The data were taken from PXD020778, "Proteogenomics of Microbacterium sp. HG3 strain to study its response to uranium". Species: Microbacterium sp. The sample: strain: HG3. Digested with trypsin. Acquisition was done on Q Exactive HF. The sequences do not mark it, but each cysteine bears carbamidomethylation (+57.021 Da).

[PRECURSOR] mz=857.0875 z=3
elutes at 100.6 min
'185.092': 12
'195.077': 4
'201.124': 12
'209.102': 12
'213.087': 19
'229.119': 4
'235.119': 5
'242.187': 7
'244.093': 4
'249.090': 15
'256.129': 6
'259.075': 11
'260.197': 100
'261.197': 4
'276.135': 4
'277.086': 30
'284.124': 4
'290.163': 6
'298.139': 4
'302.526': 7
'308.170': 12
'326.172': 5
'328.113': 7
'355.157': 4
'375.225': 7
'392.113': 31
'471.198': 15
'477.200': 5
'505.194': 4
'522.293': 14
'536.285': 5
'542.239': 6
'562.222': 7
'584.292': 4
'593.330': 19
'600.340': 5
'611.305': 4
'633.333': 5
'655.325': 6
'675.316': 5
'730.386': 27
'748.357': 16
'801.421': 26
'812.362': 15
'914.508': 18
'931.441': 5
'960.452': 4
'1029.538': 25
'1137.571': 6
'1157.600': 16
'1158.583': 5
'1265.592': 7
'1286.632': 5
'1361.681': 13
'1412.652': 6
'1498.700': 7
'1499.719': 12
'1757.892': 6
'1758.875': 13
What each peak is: 260.197 is y2 +LK; 375.225 is y3 +D; 522.293 is y4 +F; 593.330 is y5 +A; 730.386 is y6 +H; 801.421 is y7 +A; 914.508 is y8 +L; 1029.538 is y9 +D; 1157.600 is y10 +Q; 1361.681 is y12 +GF; 1757.892 is y16; 277.086 is b2 +M[Oxidation]E; 392.113 is b3 +D; 505.194 is b4 +I; 562.222 is b5 +G; 812.362 is b7 +IH; 1265.592 is b12; 1412.652 is b13 +F; 242.187 is y2-18; 213.087 is b2-64; 259.075 is b2-18; 328.113 is b3-64; 611.305 is b6-64; 249.090 is a2; 477.200 is a4; 201.124 is int DI-28; 209.102 is int AH; 229.119 is int DI; 235.119 is int HP; 244.093 is int QD; 276.135 is int FQ; 308.170 is int GIH; 326.172 is int PDI; 471.198 is int HAFD
Proposed peptide: M[Oxidation]EDIGIHPDIAGFQDLAHAFDLK - 0.99
Formula: C115H173N29O36S
Matched intensity: 76%
Observed mass: 2568.241 Da
Stretches of unproven order: M1-E2, I6-H7, P8-A11, L22-K23